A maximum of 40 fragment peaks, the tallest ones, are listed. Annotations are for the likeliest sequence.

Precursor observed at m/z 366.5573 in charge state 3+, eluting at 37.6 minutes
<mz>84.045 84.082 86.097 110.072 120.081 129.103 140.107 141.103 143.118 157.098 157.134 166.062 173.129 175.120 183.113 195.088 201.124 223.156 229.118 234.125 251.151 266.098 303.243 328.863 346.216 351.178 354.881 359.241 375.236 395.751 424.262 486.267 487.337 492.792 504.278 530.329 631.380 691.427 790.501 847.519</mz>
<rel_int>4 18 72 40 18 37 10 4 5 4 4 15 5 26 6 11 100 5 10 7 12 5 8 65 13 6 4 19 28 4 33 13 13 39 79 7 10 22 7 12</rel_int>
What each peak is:
86.097  immonium L/I
328.863  y8(3+)
110.072  immonium H
492.792  y8(2+)
129.103  int(GV-CO)
424.262  y7(2+)
175.120  y1
691.427  y5
359.241  y2
120.081  immonium F
84.082  immonium K-NH3
487.337  y3
346.216  y5(2+)
847.519  y7
251.151  b2
195.088  int(HG)
790.501  y6
351.178  int(HGVG)
223.156  a2
395.751  y6(2+)
157.098  int(GV)
Peptide: IHGVGFKK(+56.03)R
Chance of being right: 0.90
PTMs: propionylation on K8; Formula: C51H84N16O11; Backbone bonds with an ion: 7 of 8; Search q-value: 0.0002; Protein: Large ribosomal subunit protein eL31 (RPL31, P62899); Species: Homo sapiens; Observed mass: 1096.650 Da; Stretches of unproven order: G5-F6

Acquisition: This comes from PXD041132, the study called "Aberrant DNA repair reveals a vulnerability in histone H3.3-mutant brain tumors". The sample under study is from Homo sapiens. Sample details: strain: U2OS; material: cells (histone gel bands from total extract). The protein sample was treated with trypsin for digestion. How were the spectra acquired? On Q Exactive HF, using HCD.